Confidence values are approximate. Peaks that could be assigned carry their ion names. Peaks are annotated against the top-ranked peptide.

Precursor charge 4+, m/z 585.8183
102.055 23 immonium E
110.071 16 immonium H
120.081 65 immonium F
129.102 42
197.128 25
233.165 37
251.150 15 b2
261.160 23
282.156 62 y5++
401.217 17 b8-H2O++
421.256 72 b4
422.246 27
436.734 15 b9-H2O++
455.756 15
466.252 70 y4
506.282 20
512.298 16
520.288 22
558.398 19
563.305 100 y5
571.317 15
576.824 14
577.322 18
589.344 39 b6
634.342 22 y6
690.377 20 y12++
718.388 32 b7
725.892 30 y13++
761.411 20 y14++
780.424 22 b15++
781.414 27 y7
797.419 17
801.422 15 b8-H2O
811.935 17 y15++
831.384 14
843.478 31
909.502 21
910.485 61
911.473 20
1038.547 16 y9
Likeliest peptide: HLGIPAETAAEVLKEFAPPGHR 99%
Formula: C106H166N30O30; Theoretical neutral mass: 2339.2386 Da; Error: +2.3 ppm; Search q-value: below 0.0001; Protein: UDP-N-acetylmuramoylalanine--D-glutamate ligase (murD, B2UPV8); Residues: 277-298; Organism: Akkermansia muciniphila; Measured neutral mass: 2339.244 Da; Order not shown by the fragments: H1-L2, G3-I4, P5-A6, E11-L13, K14-E15, P19-R22

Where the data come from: The sample was sourced from Akkermansia muciniphila ATCC BAA-835. The protease here was trypsin. MS2 spectra: HCD, acquired on Orbitrap Exploris 480.